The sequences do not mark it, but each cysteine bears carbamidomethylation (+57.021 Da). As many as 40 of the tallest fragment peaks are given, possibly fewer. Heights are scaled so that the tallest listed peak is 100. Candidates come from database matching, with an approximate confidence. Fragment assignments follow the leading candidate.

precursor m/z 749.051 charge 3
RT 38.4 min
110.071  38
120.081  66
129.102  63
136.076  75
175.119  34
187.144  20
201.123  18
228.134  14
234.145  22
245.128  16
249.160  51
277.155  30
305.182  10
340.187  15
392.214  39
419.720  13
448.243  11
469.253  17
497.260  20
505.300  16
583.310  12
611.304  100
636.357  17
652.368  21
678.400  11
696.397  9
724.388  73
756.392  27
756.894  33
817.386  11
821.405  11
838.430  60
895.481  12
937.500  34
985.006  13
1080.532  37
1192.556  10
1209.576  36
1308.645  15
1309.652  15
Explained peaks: 110.07 immonium H, 120.08 b_2-NH3 2+, 175.12 y_1, 277.16 b_5-NH3 2+, 419.72 b_7 2+, 469.25 b_8 2+, 821.41 b_7-NH3, 838.43 b_7, 937.50 b_8, 1308.65 y_11, 1309.65 y_11 13C
Suggested sequence: VRSNIHMVLCMSPIGEVFR [0.60]

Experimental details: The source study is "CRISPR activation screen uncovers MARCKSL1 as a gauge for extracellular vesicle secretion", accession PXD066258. The sample originates from Homo sapiens. Protease used: trypsin. Fragmentation method: HCD.